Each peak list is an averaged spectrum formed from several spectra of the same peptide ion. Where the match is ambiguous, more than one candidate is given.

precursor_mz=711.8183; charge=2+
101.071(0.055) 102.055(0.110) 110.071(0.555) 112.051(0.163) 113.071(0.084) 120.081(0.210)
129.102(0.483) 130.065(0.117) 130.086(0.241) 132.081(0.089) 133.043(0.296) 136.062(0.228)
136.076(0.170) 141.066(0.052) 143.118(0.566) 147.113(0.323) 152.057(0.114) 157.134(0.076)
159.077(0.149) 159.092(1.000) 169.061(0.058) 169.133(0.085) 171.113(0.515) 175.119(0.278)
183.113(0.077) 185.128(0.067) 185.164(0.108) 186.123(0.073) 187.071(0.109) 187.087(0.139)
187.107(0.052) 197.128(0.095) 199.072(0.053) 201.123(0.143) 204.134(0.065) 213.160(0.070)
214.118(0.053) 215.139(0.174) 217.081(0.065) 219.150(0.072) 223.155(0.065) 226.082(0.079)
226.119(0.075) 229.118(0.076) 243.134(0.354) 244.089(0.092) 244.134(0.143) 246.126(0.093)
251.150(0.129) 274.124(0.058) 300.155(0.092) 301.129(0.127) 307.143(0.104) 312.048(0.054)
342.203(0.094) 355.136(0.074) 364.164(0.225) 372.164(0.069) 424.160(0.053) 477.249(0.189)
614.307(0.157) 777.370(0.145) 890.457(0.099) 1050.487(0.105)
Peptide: EGWC(+57.02)LYHLGC(+57.02)K
Conf.: confident, 99%
Calculated monoisotopic mass: 1421.6220 Da
Matched intensity: 45%
Source protein: Hydrogenase-2 small chain (hybO, P69741)
Location: 254-264
Protein's organism: Escherichia coli
Matched peaks:
  159.09 Imm-W
  110.07 Imm-H
  129.10 y1-H2O
  147.11 y1
  133.04 Imm-C(cam)
  130.09 y1-NH3
  364.16 y3
  477.25 y4
  136.08 Imm-Y
  614.31 y5
  159.08 a2
  777.37 y6
  102.06 a1
  187.07 b2
  1050.49 y8
  307.14 y2
  890.46 y7
  355.14 b3-H2O
  169.06 b2-H2O

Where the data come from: Organism of origin: Escherichia coli. Note that fragmentation was by HCD.